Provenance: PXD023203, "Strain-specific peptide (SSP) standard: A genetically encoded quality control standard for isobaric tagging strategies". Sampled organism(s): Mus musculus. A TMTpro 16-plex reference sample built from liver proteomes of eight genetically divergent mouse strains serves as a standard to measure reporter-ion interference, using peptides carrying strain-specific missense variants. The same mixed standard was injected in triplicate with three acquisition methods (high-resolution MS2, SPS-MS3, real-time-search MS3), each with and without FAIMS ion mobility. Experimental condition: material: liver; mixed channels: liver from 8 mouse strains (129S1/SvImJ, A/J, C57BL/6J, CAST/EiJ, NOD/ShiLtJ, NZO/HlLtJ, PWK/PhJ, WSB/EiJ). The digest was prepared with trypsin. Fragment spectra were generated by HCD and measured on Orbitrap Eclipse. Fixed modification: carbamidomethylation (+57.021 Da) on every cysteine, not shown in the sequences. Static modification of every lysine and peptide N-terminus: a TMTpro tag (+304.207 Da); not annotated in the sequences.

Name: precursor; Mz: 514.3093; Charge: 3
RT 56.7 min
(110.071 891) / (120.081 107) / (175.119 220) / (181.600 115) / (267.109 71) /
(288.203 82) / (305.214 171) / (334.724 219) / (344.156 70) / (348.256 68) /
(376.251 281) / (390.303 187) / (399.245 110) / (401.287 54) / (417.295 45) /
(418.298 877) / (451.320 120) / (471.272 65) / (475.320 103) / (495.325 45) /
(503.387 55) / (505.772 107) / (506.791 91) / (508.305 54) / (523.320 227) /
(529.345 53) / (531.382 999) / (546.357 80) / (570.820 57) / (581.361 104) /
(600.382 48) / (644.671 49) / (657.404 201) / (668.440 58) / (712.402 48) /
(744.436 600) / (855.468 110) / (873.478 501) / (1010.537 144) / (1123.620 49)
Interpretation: IIHESGAQILR (secure, 99%)
Modified residues: only the fixed ones | Formula: C62[13C]7H118N18[15N]2O19 | Theoretical neutral mass: 1539.9058 Da | Matched intensity: 82% | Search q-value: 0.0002 | From protein: Aspartate dehydrogenase domain-containing protein (Aspdh, Q9DCQ2) | Location: 83-93 | Species: Mus musculus | Observed mass: 1539.906 Da | Residues the ladder does not order: none
Peak identities:
(110.071 891) (immonium H) / (120.081 107) (?) / (175.119 220) (y1) / (181.600 115) (?) / (267.109 71) (HE internal) /
(288.203 82) (y2) / (305.214 171) (whole tag) / (334.724 219) (b3 2+) / (344.156 70) (SGAQ internal) / (348.256 68) (?) /
(376.251 281) (?) / (390.303 187) (a1) / (399.245 110) (b4 2+) / (401.287 54) (y3) / (417.295 45) (?) /
(418.298 877) (b1) / (451.320 120) (?) / (471.272 65) (b6 2+) / (475.320 103) (?) / (495.325 45) (?) /
(503.387 55) (a2) / (505.772 107) (y9 2+) / (506.791 91) (b7 2+) / (508.305 54) (precursor-H2O 3+) / (523.320 227) (?) /
(529.345 53) (y4) / (531.382 999) (b2) / (546.357 80) (?) / (570.820 57) (b8 2+) / (581.361 104) (?) /
(600.382 48) (y5) / (644.671 49) (?) / (657.404 201) (y6) / (668.440 58) (b3) / (712.402 48) (?) /
(744.436 600) (y7) / (855.468 110) (y8-H2O) / (873.478 501) (y8) / (1010.537 144) (y9) / (1123.620 49) (y10)